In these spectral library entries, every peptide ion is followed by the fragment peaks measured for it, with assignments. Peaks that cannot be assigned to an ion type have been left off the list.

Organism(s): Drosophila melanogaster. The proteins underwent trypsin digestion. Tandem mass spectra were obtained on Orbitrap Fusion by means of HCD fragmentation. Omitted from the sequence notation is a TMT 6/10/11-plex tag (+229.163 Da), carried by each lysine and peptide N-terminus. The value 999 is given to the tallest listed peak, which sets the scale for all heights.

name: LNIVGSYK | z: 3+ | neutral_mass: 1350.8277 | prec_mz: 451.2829
n,Mass,Rel. Int.,Ion
1,136.076,135,Y immonium
2,230.170,192,cleaved tag
3,270.173,13,y2++
4,315.259,52,a1
5,333.195,15,y4-H2O++
6,343.254,162,b1
7,359.249,11,y1-NH3
8,376.276,379,y1
9,429.302,93,a2
10,457.297,999,b2
11,539.339,167,y2
12,542.386,373,a3
13,570.381,506,b3
14,626.371,70,y3
15,641.455,11,a4
16,665.382,72,y4-H2O
17,669.450,45,b4
18,683.393,397,y4
19,726.471,43,b5
20,782.461,13,y5
21,795.493,15,b6-H2O
Est. probability: 99%

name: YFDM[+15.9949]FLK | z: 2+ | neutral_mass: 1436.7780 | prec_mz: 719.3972
n,Mass,Rel. Int.,Ion
1,120.081,15,F immonium
2,230.170,464,cleaved tag
3,365.239,152,a1
4,376.276,220,y1
5,393.234,203,b1
6,489.360,101,y2
7,512.307,83,a2
8,540.302,76,b2
9,627.335,79,a3
10,636.429,87,y3
11,655.330,382,b3
12,687.398,999,prec-CH4SO++
13,738.367,83,b4-CH4SO
14,783.464,19,y4
15,802.366,17,b4
16,834.494,83,y5-CH4SO
17,885.436,99,b5-CH4SO
18,949.435,13,b5
19,981.562,117,y6-CH4SO
20,998.520,65,b6-CH4SO
Est. probability: 99%